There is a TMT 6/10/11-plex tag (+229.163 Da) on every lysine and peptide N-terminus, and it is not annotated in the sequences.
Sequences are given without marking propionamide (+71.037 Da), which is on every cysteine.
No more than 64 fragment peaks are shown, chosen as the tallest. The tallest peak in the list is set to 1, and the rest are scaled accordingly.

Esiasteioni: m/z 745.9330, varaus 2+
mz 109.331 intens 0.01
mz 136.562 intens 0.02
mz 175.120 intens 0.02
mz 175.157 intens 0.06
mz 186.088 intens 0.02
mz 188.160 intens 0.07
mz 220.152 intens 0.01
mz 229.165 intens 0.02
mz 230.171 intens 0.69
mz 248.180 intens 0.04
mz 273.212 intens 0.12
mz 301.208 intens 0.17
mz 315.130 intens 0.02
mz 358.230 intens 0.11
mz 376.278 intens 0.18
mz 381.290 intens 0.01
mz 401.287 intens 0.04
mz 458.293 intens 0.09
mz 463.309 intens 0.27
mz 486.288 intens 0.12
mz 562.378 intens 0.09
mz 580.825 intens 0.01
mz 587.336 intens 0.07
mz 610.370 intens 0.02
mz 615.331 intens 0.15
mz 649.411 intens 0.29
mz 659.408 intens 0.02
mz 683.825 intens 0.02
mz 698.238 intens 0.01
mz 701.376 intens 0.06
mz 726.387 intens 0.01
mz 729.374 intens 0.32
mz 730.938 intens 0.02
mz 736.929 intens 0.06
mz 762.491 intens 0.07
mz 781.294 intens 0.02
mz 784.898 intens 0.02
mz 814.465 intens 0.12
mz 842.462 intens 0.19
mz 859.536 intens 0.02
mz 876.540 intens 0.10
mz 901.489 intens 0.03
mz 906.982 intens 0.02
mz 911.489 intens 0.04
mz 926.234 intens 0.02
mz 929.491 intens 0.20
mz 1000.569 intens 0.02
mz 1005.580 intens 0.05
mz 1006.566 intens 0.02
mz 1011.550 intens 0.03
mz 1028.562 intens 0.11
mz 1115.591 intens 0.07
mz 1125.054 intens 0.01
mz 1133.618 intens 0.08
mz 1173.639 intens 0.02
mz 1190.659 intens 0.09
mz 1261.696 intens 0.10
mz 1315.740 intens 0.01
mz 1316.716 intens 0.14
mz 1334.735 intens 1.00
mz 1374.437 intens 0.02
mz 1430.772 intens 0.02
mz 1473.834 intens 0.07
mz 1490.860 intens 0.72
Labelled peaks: y1 at 376.278; y2 at 463.309; y3 at 562.378; y4 at 649.411; y5 at 762.491; y6 at 876.540; y7 at 1005.580; y9 at 1190.659; b1 at 301.208; b2 at 358.230; b3 at 486.288; b4 at 615.331; b5 at 729.374; b6 at 842.462; b7 at 929.491; b8 at 1028.562; b9 at 1115.591; y9-NH3 at 1173.639; b7-H2O at 911.489; a1 at 273.212; a3 at 458.293; a4 at 587.336; a5 at 701.376; a6 at 814.465; a8 at 1000.569; precursor-H2O^2 at 736.929; precursor at 1490.860; int GQ at 186.088; int GQE at 315.130; whole tag at 230.171
Proposed sequence: AGQENISVSK (very strong)
Molecular formula: C58[13C]8H113N15[15N]2O21; Theoretical neutral mass: 1489.8506 Da; Precursor error: +0.6 ppm; Protein match: Sodium/potassium-transporting ATPase subunit alpha-2 (Atp1a2, Q6PIE5); Taxon: Mus musculus; Residues the ladder does not order: none

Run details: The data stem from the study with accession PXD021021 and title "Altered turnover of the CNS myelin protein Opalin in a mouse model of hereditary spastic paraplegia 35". In terms of species, the sample is from Mus musculus. The peptides result from digestion with trypsin. Mass spectrometer: LTQ Orbitrap Velos. Fragment m/z values are singly charged equivalents where a charge could be assigned, and as recorded otherwise.